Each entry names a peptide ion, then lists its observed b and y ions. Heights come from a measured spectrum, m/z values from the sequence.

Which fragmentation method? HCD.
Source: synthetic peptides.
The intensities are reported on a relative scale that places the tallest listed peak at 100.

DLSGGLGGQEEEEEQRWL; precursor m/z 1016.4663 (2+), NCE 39
1489.655  25.61 y12;
1432.634  13.88 y11;
1375.612  3.69 y10;
1247.554  27.69 y9;
1118.511  40.62 y8;
989.469  43.80 y7;
860.426  52.15 y6;
731.383  50.63 y5;
602.341  100.00 y4;
600.299  4.60 b7;
474.282  49.46 y3;
430.193  47.83 b5;
373.172  4.49 b4;
318.181  12.18 y2;
316.150  10.64 b3;
229.118  49.10 b2;
132.102  2.29 y1

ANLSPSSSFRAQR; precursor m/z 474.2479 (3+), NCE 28
744.352  0.19 b8;
675.350  4.03 y12(2+);
623.812  0.69 b12(2+);
618.328  52.34 y11(2+);
561.786  72.61 y10(2+);
518.270  100.00 y9(2+);
469.744  2.82 y8(2+);
426.228  0.96 y7(2+);
386.203  2.40 b4;
382.712  0.32 y6(2+);
374.215  0.44 y3;
303.178  0.32 y2;
299.171  5.14 b3;
186.087  25.10 b2;
175.119  2.49 y1

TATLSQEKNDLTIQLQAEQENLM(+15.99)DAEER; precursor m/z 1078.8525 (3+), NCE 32
1819.813  5.04 y15;
1784.939  2.25 b16;
1691.754  9.40 y14;
1578.670  23.94 y13;
1543.796  10.19 b14;
1450.611  50.15 y12;
1415.738  22.75 b13;
1379.574  36.23 y11;
1302.654  36.96 b12;
1250.532  41.99 y10;
1201.606  40.28 b11;
1188.553  3.25 y20(2+);
1122.473  52.25 y9;
1088.522  38.65 b10;
993.431  57.18 y8;
973.495  14.53 b9;
928.492  13.38 b17(2+);
879.388  22.34 y7;
859.452  8.64 b8;
828.944  10.89 b15(2+);
766.304  54.00 y6;
731.357  15.08 b7;
708.372  4.67 b13(2+);
651.830  32.47 b12(2+);
619.268  58.20 y5;
602.314  6.23 b6;
601.307  11.09 b11(2+);
544.765  19.70 b10(2+);
504.241  100.00 y4;
474.256  7.63 b5;
433.204  32.84 y3;
387.224  8.55 b4;
304.162  63.48 y2;
274.140  36.55 b3;
175.119  36.43 y1;
173.092  31.10 b2

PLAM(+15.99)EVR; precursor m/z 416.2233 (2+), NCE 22
734.387  41.67 y6;
621.302  100.00 y5;
558.259  16.14 b5;
550.265  17.36 y4;
403.230  4.76 y3;
367.697  9.05 y6(2+);
282.181  8.92 b3;
274.187  23.90 y2;
211.144  44.63 b2;
175.119  13.64 y1